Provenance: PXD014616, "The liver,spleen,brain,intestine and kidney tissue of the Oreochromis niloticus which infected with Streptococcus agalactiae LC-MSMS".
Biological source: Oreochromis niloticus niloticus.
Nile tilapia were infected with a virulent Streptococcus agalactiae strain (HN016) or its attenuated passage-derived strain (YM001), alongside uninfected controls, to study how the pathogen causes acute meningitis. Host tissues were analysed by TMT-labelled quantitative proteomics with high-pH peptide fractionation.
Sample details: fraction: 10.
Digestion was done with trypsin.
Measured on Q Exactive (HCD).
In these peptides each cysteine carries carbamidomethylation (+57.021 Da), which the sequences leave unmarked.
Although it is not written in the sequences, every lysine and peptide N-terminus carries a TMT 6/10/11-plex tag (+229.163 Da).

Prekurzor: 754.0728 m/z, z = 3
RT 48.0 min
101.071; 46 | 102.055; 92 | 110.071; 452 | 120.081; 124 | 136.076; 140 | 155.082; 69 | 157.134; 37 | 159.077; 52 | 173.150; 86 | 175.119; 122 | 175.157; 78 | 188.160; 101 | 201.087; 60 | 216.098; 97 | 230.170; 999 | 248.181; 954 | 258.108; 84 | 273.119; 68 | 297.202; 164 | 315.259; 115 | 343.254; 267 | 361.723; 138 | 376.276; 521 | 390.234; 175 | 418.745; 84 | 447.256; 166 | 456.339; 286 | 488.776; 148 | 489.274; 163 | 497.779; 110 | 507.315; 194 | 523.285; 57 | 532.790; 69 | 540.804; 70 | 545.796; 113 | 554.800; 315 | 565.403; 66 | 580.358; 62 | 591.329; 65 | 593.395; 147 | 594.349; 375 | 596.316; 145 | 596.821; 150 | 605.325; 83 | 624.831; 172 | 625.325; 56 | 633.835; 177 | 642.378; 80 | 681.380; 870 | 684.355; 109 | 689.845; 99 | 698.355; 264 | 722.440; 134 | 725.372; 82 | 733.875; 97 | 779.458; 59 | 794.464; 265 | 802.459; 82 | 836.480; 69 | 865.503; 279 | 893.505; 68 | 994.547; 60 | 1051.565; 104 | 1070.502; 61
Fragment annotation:
102.055: imm(E)
110.071: imm(H)
159.077: int(GT)
201.087: int(EA)
216.098: int(TN)
230.170: whole tag
258.108: int(GEA)
273.119: int(GTN)
297.202: b3++
315.259: a1
343.254: b1
361.723: b4++
376.276: y1
390.234: b5++
418.745: b6++
447.256: b7++
456.339: b2
488.776: b8-H2O++
489.274: b8-H2O++ iso1
497.779: b8++
507.315: y2
545.796: b9-H2O++
554.800: b9++
565.403: a3
593.395: b3
594.349: y3
596.316: b10-H2O++
596.821: b10-H2O++ iso1
605.325: b10++
624.831: b11-H2O++
625.325: b11-NH3++
633.835: b11++
681.380: y4
684.355: y11++
689.845: b12-NH3++
698.355: b12++
722.440: b4
733.875: b13++
779.458: b5
794.464: y5
836.480: b6
865.503: y6
893.505: b7
994.547: b8
1051.565: y8
What it could be:
  IIHEGGGTNTGEALSSMK (prob. 99%)
Mods: only the fixed ones; Formula: C90[13C]8H164N24[15N]2O32S; Calculated mass: 2259.1935 Da; Error: +1.4 ppm; Matched intensity: 79%; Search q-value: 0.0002; Precursor neutral mass: 2259.197 Da; Order not shown by the fragments: none